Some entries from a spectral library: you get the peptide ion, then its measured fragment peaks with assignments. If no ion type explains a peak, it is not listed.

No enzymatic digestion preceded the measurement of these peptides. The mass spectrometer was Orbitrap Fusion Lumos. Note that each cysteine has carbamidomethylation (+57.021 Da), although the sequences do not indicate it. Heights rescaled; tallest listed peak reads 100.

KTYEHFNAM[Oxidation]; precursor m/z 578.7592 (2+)
m/z 102.055 (4) <E immonium>, m/z 110.071 (5) <H immonium>, m/z 120.081 (8) <F immonium>, m/z 136.075 (5) <Y immonium>, m/z 166.053 (36) <y1>, m/z 173.092 (7) <y2-CH4SO>, m/z 212.139 (4) <b2-H2O>, m/z 230.149 (5) <b2>
m/z 237.090 (28) <y2>, m/z 285.134 (4) <int HF>, m/z 333.155 (4) <int FNA>, m/z 351.132 (6) <y3>, m/z 399.176 (4) <int HFN>, m/z 430.172 (5) <int YEH>, m/z 487.230 (5) <b8-H2O^2+>, m/z 496.234 (14) <b8^2+>
m/z 498.201 (5) <y4>, m/z 571.259 (4) <y5-CH4SO>, m/z 631.322 (5) <a5>, m/z 635.258 (16) <y5>, m/z 659.315 (22) <b5>, m/z 764.297 (4) <y6>, m/z 778.385 (5) <a6>, m/z 788.371 (4) <b6-H2O>
m/z 806.383 (18) <b6>, m/z 863.368 (17) <y7-CH4SO>, m/z 903.400 (29) <b7-NH3>, m/z 910.345 (7) <y7-NH3>, m/z 920.425 (49) <b7>, m/z 927.364 (24) <y7>, m/z 974.430 (24) <b8-NH3>, m/z 991.463 (18) <b8>
m/z 1010.401 (5) <y8-H2O>, m/z 1011.391 (7) <y8-NH3>, m/z 1028.412 (44) <y8>, m/z 1156.500 (100) <precursor>
Match probability: 99%

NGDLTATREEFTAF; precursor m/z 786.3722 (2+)
m/z 120.081 (43) <F immonium>, m/z 145.096 (15) <int TA-CO>, m/z 166.086 (45) <y1>, m/z 172.071 (50) <b2>, m/z 173.091 (18) <int TA>, m/z 215.139 (7) <int LT>, m/z 237.123 (28) <y2>, m/z 269.086 (8) <b3-H2O>
m/z 270.072 (13) <b3-NH3>, m/z 287.098 (67) <b3>, m/z 372.187 (7) <a4>, m/z 400.181 (23) <b4>, m/z 483.221 (8) <b5-H2O>, m/z 501.229 (9) <b5>, m/z 535.247 (9) <b10-H2O^2+>, m/z 544.255 (10) <b10^2+>
m/z 554.251 (10) <b6-H2O>, m/z 659.808 (11) <b12-NH3^2+>, m/z 940.442 (66) <b9-H2O>, m/z 958.471 (12) <b9>, m/z 1000.471 (12) <y8>, m/z 1071.500 (39) <y9>, m/z 1087.503 (47) <b10>, m/z 1172.552 (100) <y10>
m/z 1234.572 (45) <b11>, m/z 1285.637 (35) <y11>, m/z 1335.625 (13) <b12>, m/z 1406.639 (14) <b13>
Match probability: 99%

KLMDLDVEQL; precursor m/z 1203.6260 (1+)
m/z 242.184 (12) <b2>, m/z 344.144 (35) <int DLD>, m/z 360.155 (38) <int LMD>, m/z 373.225 (23) <b3>, m/z 443.212 (21) <int DLDV>, m/z 475.182 (45) <int MDLD>, m/z 488.251 (55) <b4>, m/z 573.340 (33) <a5>
m/z 601.338 (39) <b5>, m/z 688.369 (12) <a6>, m/z 698.350 (19) <b6-H2O>, m/z 716.362 (100) <b6>, m/z 787.437 (42) <a7>, m/z 815.429 (43) <b7>, m/z 944.472 (36) <b8>, m/z 1072.530 (25) <b9>
Match probability: 99%